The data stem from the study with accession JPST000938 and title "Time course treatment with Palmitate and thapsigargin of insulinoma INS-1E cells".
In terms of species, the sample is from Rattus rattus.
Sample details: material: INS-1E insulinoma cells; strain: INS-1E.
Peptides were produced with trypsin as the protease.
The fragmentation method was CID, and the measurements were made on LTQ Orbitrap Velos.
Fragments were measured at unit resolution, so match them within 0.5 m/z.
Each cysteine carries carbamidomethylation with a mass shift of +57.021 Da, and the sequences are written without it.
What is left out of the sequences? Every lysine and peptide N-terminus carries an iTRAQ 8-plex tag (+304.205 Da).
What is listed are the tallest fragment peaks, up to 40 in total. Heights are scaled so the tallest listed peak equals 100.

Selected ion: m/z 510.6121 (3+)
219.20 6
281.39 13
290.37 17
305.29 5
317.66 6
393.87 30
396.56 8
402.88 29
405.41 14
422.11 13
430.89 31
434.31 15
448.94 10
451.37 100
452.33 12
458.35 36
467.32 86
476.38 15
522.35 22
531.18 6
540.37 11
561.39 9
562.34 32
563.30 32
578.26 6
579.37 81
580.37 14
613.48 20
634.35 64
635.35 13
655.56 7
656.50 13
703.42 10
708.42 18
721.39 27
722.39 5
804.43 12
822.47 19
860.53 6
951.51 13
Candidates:
1. EEASTEQK - 0.99
Modifications: only the fixed ones
Elemental formula: C50[13C]14H108N16[15N]2O24
Calculated mass: 1528.8194 Da
Precursor error: -3.2 ppm
Cleavages seen: 6 of 7
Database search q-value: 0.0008
Observed mass: 1528.814 Da
Peaks accounted for: 451.37 -> y_1; 579.37 -> y_2; 290.37 -> y_2^2; 708.42 -> y_3; 405.41 -> y_4^2; 448.94 -> y_5^2; 434.31 -> b_1; 634.35 -> b_3; 317.66 -> b_3^2; 721.39 -> b_4; 822.47 -> b_5; 951.51 -> b_6; 476.38 -> b_6^2; 561.39 -> y_2-18; 562.34 -> y_2-17; 703.42 -> b_4-18; 804.43 -> b_5-18; 402.88 -> b_5-18^2; 467.32 -> b_6-18^2; 531.18 -> b_7-18^2; 452.33 -> y_1 iso1; 580.37 -> y_2 iso1; 635.35 -> b_3 iso1; 722.39 -> b_4 iso1